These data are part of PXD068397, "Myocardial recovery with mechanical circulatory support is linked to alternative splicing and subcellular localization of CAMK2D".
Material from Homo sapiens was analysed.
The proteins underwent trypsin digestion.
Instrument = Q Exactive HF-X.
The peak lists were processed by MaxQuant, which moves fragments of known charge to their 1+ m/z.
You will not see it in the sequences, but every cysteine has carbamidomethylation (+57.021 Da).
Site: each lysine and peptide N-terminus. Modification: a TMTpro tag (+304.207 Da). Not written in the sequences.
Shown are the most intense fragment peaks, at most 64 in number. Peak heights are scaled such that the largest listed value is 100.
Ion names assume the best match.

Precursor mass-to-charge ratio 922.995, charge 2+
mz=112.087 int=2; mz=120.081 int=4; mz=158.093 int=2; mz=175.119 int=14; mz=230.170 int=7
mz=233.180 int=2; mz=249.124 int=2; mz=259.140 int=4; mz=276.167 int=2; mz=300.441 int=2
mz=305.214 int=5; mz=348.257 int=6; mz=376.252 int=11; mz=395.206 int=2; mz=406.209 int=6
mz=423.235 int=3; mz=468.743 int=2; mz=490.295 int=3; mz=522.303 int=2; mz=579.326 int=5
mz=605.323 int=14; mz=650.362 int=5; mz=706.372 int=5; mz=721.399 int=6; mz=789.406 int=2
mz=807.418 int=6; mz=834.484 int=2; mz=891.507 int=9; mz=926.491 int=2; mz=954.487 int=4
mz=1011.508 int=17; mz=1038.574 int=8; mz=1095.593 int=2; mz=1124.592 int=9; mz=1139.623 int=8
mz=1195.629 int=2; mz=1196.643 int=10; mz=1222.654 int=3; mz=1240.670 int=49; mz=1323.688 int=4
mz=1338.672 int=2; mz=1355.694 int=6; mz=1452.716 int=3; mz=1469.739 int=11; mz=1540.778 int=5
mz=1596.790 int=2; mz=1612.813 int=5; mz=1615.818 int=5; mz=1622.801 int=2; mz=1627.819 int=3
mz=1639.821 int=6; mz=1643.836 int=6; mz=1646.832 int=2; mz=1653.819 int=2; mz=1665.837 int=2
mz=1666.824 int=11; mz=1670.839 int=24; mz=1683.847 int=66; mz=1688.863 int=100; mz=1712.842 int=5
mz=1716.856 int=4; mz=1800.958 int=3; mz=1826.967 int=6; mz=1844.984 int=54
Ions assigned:
* 175.119 = y1 +R
* 276.167 = y2 +T
* 423.235 = y3 +F
* 522.303 = y4 +V
* 579.326 = y5 +G
* 650.362 = y6 +A
* 721.399 = y7 +A
* 834.484 = y8 +L
* 891.507 = y9 +G
* 1038.574 = y10 +F
* 1139.623 = y11 +T
* 1240.670 = y12 +T
* 1355.694 = y13 +D
* 1469.739 = y14 +N
* 376.252 = b1 +A
* 490.295 = b2 +N
* 605.323 = b3 +D
* 706.372 = b4 +T
* 807.418 = b5 +T
* 954.487 = b6 +F
* 1011.508 = b7 +G
* 1124.592 = b8 +L
* 1195.629 = b9 +A
* 1323.688 = b11 +AG
* 158.093 = y1-17
* 259.140 = y2-17
* 406.209 = y3-17
* 1222.654 = y12-18
* 1338.672 = y13-17
* 1452.716 = y14-17
* 789.406 = b5-18
* 348.257 = a1
* 926.491 = a6
* 1844.984 = precursor
* 249.124 = internal TF
* 112.087 = imm R-17
* 120.081 = imm F
* 305.214 = intact tag
Proposed sequence: ANDTTFGLAAGVFTR (confidence 0.99)
Modified residues: only the fixed ones; Formula: C76[13C]7H130N20[15N]2O25; Theoretical neutral mass: 1843.9753 Da; Matched intensity: 51%; Neutral mass: 1843.975 Da; Residues whose order the peaks leave open: none